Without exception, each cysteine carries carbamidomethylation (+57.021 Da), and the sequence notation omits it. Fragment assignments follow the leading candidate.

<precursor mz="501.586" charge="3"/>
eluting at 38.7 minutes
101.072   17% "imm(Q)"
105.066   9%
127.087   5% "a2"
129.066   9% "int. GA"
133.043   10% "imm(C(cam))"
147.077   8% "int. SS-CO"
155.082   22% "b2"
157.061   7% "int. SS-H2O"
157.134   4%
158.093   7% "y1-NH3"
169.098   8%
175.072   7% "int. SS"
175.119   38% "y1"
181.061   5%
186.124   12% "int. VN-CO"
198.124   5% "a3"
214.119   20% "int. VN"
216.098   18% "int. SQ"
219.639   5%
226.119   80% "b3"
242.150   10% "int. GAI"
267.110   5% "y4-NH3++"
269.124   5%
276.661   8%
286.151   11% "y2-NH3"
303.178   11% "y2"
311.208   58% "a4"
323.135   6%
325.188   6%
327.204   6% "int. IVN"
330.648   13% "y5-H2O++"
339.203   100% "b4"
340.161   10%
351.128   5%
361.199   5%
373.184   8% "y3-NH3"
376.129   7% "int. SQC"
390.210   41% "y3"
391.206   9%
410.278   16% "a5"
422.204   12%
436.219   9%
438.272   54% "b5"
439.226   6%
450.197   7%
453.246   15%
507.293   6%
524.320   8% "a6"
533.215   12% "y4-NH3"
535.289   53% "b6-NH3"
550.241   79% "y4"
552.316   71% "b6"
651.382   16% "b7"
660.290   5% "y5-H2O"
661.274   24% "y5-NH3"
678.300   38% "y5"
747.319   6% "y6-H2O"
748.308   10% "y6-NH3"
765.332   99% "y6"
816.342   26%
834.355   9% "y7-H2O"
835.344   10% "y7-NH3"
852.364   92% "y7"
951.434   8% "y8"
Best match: PGAIVNVSSQCSQR, probability 99%
Protein: L-xylulose reductase (DCXR, Q7Z4W1) | Position in protein: 128-141 | Observed mass: 1501.736 Da | Order not shown by the fragments: P1-G2

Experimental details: Taxon: Homo sapiens. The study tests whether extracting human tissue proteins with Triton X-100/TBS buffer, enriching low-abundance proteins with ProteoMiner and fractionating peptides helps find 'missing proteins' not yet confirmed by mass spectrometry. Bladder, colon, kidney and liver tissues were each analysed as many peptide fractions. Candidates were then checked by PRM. The spectra were recorded with HCD fragmentation.